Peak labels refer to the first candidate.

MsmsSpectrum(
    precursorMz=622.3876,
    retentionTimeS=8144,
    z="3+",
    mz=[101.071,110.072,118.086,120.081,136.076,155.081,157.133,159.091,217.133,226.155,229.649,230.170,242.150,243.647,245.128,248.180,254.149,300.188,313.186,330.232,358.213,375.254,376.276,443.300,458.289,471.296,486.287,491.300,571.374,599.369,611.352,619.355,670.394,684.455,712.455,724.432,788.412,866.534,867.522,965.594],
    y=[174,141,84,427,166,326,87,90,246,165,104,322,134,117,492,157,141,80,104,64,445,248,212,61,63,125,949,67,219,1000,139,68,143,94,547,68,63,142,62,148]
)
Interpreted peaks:
mz,ion
101.07,imm(Q)
118.09,y1
120.08,imm(F)
155.08,internal PG
217.13,internal PF-CO
230.17,cleaved tag
242.15,internal QL
245.13,internal PF
254.15,internal PGV
313.19,internal LQA
330.23,a1
358.21,internal PFL
458.29,a2
471.30,internal PFLL
486.29,b2
571.37,a3
599.37,b3
611.35,internal PGVPFL
670.39,internal PFLLQA
684.46,a4
712.46,b4
866.53,b6
965.59,b7
Top candidate: (+229.16)-QQLIPGVPFLLQALV [fairly high]
PTMs: a TMT 6/10/11-plex tag on the N-terminus
Elemental formula: C87[13C]4H150N19[15N]O21
Monoisotopic mass: 1864.1389 Da
Mass error: +1.1 ppm
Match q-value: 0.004
Cleavage: one end was not made by the enzyme

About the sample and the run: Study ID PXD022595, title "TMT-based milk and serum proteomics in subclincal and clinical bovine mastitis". Sample origin: Bos taurus. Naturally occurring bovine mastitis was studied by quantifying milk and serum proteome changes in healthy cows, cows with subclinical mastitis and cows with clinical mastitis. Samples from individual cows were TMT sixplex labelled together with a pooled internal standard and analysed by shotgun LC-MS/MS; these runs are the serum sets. Experimental condition: material: serum. The proteins were cleaved with trypsin. Data acquired on Q Exactive.